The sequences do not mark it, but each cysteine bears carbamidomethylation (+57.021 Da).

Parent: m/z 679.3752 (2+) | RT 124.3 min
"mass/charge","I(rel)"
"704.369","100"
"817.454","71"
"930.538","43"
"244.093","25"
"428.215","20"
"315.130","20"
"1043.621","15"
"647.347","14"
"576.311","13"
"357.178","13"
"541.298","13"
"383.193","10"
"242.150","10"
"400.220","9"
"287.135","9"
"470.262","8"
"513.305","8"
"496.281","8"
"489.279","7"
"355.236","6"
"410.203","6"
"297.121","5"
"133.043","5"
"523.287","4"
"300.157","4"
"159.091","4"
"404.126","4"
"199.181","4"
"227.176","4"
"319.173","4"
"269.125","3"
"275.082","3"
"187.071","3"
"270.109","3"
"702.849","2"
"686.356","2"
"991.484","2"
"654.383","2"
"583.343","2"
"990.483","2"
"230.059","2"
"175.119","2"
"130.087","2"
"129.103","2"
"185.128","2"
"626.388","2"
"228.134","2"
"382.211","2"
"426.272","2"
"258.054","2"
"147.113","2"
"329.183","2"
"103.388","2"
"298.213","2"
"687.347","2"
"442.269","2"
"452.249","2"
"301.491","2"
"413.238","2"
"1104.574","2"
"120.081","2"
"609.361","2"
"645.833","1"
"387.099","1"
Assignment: ADGALLLGASGLSGR - 99%
Chemical formula: C57H100N18O20
Monoisotopic mass: 1356.7361 Da
Bonds covered: 11 of 14
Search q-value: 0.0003
Neutral mass: 1356.736 Da
Order taken from the database: A1-D2, G11-L12, S13-G14
Peak labels: 175.119 [y1], 319.173 [y3], 489.279 [y5], 576.311 [y6], 647.347 [y7], 704.369 [y8], 817.454 [y9], 930.538 [y10], 1043.621 [y11], 187.071 [b2], 244.093 [b3], 315.130 [b4], 428.215 [b5], 541.298 [b6], 654.383 [b7], 686.356 [y8-H2O], 687.347 [y8-NH3], 513.305 [y11-H2O++], 297.121 [b4-H2O], 410.203 [b5-H2O], 523.287 [b6-H2O], 287.135 [a4], 400.220 [a5], 626.388 [a7], 185.128 [int. AL], 199.181 [int. LL-CO], 227.176 [int. LL], 242.150 [int. GAL], 298.213 [int. ALL], 329.183 [int. LGAS], 355.236 [int. GALL], 357.178 [int. DGAL]

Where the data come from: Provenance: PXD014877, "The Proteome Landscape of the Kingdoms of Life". Digestion protease: trypsin. Acquisition details: instrument Q Exactive, fragmentation HCD.